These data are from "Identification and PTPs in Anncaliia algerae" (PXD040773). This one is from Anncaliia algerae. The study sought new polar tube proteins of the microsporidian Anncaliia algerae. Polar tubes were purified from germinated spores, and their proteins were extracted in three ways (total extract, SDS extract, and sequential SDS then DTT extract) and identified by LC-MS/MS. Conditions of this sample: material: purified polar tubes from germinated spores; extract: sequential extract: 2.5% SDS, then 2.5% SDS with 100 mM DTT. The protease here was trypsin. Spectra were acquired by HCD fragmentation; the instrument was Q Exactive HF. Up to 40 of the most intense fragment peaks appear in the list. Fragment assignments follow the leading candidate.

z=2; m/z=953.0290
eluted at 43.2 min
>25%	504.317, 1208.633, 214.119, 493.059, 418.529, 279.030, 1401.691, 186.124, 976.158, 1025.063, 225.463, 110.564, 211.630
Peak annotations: 504.317 is y4, 214.119 is b2, 186.124 is a2
Suggested sequence: NVELGIAPSYPFIPIFK
Reliability: 40%
Alternatives: other, 60%
Neutral mass: 1904.043 Da